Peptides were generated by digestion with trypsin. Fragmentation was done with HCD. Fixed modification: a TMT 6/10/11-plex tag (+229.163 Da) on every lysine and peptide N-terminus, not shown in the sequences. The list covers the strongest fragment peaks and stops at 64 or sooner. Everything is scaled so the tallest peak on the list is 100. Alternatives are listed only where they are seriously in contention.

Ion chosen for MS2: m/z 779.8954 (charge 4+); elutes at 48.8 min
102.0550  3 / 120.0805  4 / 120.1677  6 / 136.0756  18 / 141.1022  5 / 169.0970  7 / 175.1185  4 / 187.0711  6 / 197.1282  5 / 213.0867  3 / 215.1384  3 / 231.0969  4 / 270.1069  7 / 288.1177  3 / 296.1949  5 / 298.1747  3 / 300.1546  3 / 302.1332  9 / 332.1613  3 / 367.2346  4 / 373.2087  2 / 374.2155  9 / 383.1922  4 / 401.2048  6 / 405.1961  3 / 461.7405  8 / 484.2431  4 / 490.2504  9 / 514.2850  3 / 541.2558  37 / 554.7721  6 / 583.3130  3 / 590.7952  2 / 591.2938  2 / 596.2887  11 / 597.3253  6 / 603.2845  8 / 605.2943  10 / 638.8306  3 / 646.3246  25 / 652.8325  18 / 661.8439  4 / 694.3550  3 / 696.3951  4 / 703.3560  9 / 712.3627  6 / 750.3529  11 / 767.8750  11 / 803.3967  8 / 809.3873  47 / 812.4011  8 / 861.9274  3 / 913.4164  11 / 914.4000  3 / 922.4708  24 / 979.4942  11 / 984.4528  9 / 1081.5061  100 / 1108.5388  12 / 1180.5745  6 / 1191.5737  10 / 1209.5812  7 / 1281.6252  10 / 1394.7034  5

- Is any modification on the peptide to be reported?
  No, none to report.

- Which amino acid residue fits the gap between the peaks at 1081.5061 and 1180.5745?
  They sit 99.0684 apart, and that matches valine (V) (residue mass 99.0684).

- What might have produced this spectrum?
  1. TAEDYLGETITEAVITVPAYFNDAQR 90%

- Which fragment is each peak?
  102.0550 [Imm-E], 120.0805 [Imm-F], 136.0756 [Imm-Y], 141.1022 [int PA-CO], 169.0970 [int PA], 175.1185 [y1], 187.0711 [int GE], 197.1282 [int VP], 213.0867 [int ET-H2O], 215.1384 [int TI], 231.0969 [int ET], 270.1069 [int GET-H2O], 288.1177 [int GET], 298.1747 [int TVP], 300.1546 [int LGE], 302.1332 [int TEA], 332.1613 [int PAY], 374.2155 [y3], 401.2048 [int LGET], 541.2558 [y9++], 590.7952 [y10++], 591.2938 [y10++ M+1], 603.2845 [y5], 646.3246 [b4], 750.3529 [y6], 809.3873 [b5], 913.4164 [y7], 922.4708 [b6], 979.4942 [b7], 984.4528 [y8], 1081.5061 [y9], 1108.5388 [b8], 1180.5745 [y10], 1191.5737 [b9-H2O], 1209.5812 [b9], 1281.6252 [y11], 1394.7034 [y12]

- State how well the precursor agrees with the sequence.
  Error -0.9 ppm vs. calculated m/z 779.8961.

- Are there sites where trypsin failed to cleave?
  No site was missed.

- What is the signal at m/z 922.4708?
  m/z: 922.4708 | Ion: b6 | Description: the first 6 residues (TAEDYL), charge 1+